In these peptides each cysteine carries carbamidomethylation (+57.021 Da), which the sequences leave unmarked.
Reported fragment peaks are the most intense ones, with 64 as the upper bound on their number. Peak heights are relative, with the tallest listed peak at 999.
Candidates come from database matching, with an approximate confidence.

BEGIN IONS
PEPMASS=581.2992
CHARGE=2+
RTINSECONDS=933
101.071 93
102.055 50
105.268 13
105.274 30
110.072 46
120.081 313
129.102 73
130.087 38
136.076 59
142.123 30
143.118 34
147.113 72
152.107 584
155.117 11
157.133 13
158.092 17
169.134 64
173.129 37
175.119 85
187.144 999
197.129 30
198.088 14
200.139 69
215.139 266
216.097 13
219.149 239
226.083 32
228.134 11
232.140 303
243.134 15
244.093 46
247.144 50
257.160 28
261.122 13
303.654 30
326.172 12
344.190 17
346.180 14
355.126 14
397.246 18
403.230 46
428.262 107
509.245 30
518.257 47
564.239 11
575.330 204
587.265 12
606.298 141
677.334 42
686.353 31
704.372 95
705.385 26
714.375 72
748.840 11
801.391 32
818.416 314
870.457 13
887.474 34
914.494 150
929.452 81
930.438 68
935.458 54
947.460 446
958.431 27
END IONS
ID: TLENEFK(cr)GR, 90%
Calculated monoisotopic mass: 1160.5826 Da | Share of listed intensity explained: 59% | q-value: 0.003 | From protein: Chaperone protein Skp (skp, P0AEU9) | Organism: Escherichia coli | Precursor neutral mass: 1160.584 Da | Cleavage: one end was not made by the enzyme | Stretches of unproven order: T1-L2
Marked peaks:
102.06 → imm E
120.08 → imm F
158.09 → y1-NH3
175.12 → y1
187.14 → a2
197.13 → b2-H2O
215.14 → b2
216.10 → internal-EN-CO
226.08 → internal-EN-H2O
232.14 → y2
243.13 → internal-LE
244.09 → internal-EN
326.17 → b3-H2O
428.26 → y3
575.33 → y4
587.27 → b5
704.37 → y5
801.39 → y6-NH3
818.42 → y6
929.45 → y7-H2O
930.44 → y7-NH3
947.46 → y7

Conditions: organism=Escherichia coli. Recorded for this sample: material: whole-cell protein; genotype: wild type; extract: crotonyl-lysine peptide enrichment. The protease used was trypsin. Run on Q Exactive, fragmented with HCD.